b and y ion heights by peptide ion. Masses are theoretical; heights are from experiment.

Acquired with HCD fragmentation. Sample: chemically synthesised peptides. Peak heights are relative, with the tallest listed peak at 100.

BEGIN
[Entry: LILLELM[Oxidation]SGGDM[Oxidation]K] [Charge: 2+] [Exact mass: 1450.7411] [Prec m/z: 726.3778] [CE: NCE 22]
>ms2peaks
147.113|5 "y1"
227.175|71 "b2"
294.148|12 "y2"
340.259|62 "b3"
409.175|7 "y3"
435.688|1 "y8++"
453.344|21 "b4"
466.197|10 "y4"
500.210|3 "y9++"
523.218|17 "y5"
556.752|11 "y10++"
582.386|28 "b5"
610.250|35 "y6"
613.294|100 "y11++"
669.836|6 "y12++"
695.470|15 "b6"
757.286|39 "y7"
842.506|16 "b7"
870.370|48 "y8"
929.538|7 "b8"
986.559|5 "b9"
999.412|75 "y9"
1043.581|4 "b10"
1112.496|59 "y10"
1158.608|6 "b11"
1225.580|64 "y11"
1305.643|4 "b12"
1338.664|1 "y12"
END

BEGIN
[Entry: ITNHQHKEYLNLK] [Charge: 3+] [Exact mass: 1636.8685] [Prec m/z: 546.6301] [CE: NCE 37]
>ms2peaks
147.113|100 "y1"
215.139|14 "b2"
244.166|8 "y4++"
260.197|37 "y2"
430.230|10 "b7++"
487.324|13 "y4"
576.283|58 "b9++"
650.387|36 "y5"
655.354|31 "y10++"
689.847|22 "b11++"
712.376|26 "y11++"
762.900|43 "y12++"
779.430|38 "y6"
907.525|25 "y7"
1044.584|33 "y8"
1172.642|8 "y9"
END

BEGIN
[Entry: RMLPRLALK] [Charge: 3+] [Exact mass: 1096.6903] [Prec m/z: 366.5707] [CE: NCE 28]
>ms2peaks
147.113|44 "y1"
201.120|5 "b3++"
222.663|1 "y4++"
260.197|5 "y2"
288.149|6 "b2"
327.697|18 "b5++"
331.234|1 "y3"
349.240|1 "y6++"
384.239|14 "b6++"
401.233|8 "b3"
419.758|100 "b7++"
444.318|2 "y4"
471.302|1 "y8++"
476.300|90 "b8++"
654.387|1 "b5"
697.472|3 "y6"
810.556|1 "y7"
838.508|4 "b7"
941.596|2 "y8"
END

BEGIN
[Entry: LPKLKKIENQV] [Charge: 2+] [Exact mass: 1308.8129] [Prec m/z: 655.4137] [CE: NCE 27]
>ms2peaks
211.144|8 "b2"
339.239|20 "b3"
360.188|9 "y3"
452.323|22 "b4"
532.845|14 "b9++"
550.345|48 "y9++"
596.874|55 "b10++"
598.872|100 "y10++"
730.409|16 "y6"
821.597|9 "b7"
858.504|31 "y7"
950.640|14 "b8"
971.588|34 "y8"
1064.683|15 "b9"
1099.683|29 "y9"
1196.736|12 "y10"
END

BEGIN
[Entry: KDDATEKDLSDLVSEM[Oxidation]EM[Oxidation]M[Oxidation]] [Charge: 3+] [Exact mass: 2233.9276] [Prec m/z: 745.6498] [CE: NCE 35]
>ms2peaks
166.053|100 "y1"
244.129|8 "b2"
313.089|25 "y2"
359.156|5 "b3"
430.193|2 "b4"
442.131|3 "y3"
452.206|7 "b8++"
508.748|5 "b9++"
531.241|2 "b5"
552.264|3 "b10++"
589.167|5 "y4"
609.778|18 "b11++"
660.284|8 "b6"
666.320|14 "b12++"
788.378|5 "b7"
805.241|3 "y6"
823.891|2 "b15++"
1218.548|3 "b11"
1331.633|3 "b12"
END